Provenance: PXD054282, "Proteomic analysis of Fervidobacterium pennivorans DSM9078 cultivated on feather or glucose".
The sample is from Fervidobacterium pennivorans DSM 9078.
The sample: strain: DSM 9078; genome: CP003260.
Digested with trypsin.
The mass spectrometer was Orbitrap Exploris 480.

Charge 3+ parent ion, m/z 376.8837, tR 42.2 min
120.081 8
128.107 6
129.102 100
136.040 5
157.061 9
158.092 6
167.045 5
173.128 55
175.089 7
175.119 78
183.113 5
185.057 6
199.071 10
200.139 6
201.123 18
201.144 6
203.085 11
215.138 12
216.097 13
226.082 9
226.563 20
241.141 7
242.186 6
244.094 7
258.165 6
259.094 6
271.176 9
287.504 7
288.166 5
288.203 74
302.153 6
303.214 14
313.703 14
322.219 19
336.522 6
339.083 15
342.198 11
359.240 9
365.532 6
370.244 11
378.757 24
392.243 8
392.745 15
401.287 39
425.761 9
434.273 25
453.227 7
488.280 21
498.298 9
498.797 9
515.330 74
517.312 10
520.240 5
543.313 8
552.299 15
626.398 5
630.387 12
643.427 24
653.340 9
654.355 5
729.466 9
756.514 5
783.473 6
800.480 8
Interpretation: NEELKNLLR 99%
Mods: none
Elemental formula: C48H85N15O16
Theoretical neutral mass: 1127.6299 Da
Error: -0.5 ppm
Bonds covered: 7 of 8
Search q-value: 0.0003
Organism: Fervidobacterium pennivorans
Precursor neutral mass: 1127.629 Da
Matched peaks:
| m/z | ion |
|---|---|
| 158.09 | y1-NH3 |
| 175.12 | y1 |
| 201.14 | y3 2+ |
| 216.10 | a2 |
| 226.08 | b2-H2O |
| 242.19 | LK internal |
| 244.09 | b2 |
| 258.17 | y4 2+ |
| 259.09 | EE internal |
| 271.18 | y2-NH3 |
| 288.20 | y2 |
| 313.70 | y5-NH3 2+ |
| 322.22 | y5 2+ |
| 370.24 | y6-NH3 2+ |
| 378.76 | y6 2+ |
| 401.29 | y3 |
| 434.27 | y7-H2O 2+ |
| 498.30 | y4-NH3 |
| 498.80 | y8-H2O 2+ |
| 515.33 | y4 |
| 626.40 | y5-NH3 |
| 643.43 | y5 |
| 756.51 | y6 |